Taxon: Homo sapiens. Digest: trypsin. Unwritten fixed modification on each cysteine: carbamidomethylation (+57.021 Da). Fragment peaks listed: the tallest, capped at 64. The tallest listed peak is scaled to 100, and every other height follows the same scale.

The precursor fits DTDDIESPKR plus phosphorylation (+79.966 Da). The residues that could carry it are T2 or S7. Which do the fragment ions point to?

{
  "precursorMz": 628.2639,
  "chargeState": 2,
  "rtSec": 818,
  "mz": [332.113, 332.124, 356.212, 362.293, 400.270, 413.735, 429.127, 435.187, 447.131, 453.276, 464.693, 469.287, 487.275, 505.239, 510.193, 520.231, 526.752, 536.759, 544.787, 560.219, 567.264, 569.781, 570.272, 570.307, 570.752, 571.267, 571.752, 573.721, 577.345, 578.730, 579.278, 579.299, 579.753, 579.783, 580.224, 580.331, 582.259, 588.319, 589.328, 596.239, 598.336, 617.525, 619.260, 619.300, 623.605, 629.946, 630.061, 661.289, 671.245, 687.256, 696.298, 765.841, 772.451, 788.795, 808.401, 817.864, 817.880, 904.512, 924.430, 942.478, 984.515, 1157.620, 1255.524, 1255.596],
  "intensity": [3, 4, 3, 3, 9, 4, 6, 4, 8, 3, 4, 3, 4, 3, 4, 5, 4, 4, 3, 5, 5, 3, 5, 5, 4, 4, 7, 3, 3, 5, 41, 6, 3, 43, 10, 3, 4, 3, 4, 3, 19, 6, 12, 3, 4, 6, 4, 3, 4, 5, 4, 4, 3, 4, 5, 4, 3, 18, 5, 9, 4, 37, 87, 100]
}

What is seen for b4 at 447.131, b5 at 560.219 and y4 at 567.264 fits S7 and does not fit T2. S7 is the site: DTDDIES(ph)PKR.

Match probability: 99%
Fragment matches: 332.113 b3 | 356.212 y6-H3PO4(2+) | 400.270 y3 | 429.127 b4-H2O | 447.131 b4 | 469.287 y4-H3PO4 | 520.231 y8(2+) | 560.219 b5 | 567.264 y4 | 570.752 y9(2+) | 579.278 prec-H3PO4(2+) | 579.783 prec-H3PO4(2+)+i | 598.336 y5-H3PO4 | 619.260 prec-H2O(2+) | 671.245 b6-H2O | 696.298 y5 | 924.430 y7 | 1255.524 prec